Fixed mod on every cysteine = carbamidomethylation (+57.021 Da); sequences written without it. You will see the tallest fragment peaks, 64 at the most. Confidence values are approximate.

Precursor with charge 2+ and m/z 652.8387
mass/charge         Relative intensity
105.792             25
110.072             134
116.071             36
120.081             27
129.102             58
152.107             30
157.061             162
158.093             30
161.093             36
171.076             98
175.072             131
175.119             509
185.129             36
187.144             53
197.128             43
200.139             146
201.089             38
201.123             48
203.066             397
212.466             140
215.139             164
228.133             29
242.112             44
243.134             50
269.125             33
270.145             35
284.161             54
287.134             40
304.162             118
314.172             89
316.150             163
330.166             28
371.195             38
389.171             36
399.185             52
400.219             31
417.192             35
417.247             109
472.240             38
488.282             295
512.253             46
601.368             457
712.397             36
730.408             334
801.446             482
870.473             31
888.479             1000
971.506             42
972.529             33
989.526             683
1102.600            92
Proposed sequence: SDLTSAELALER [confident, 99%]
PTMs: none; Formula: C54H93N15O22; Calculated mass: 1303.6620 Da; Mass error: +0.7 ppm; Matched intensity: 80%; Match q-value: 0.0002; Order not fixed by the main ion series: S1-D2
Annotated peaks: y1 (175.119), y2 (304.162), y3 (417.247), y4 (488.282), y5 (601.368), y6 (730.408), y7 (801.446), y8 (888.479), y9 (989.526), y10 (1102.600), b2 (203.066), b3 (316.150), y1-17 (158.093), y2-17 (287.134), y3-17 (400.219), y6-18 (712.397), y8-18 (870.473), y9-18 (971.506), b4-18 (399.185), a2 (175.072), int. LA (185.129), int. LT-28 (187.144), int. LT-18 (197.128), int. AE (201.089), int. LT (215.139), int. EL (243.134), int. AEL (314.172), int. DLT (330.166)

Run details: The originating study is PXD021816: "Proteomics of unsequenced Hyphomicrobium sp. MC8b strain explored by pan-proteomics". This sample is of Hyphomicrobium sp. MC8b origin. Experimental condition: strain: MC8b; material: cells; medium: mineral minimal medium; time: exponential phase; genome: PRJEB40967. Digestion of the proteins employed trypsin. Instrument used: Q Exactive HF.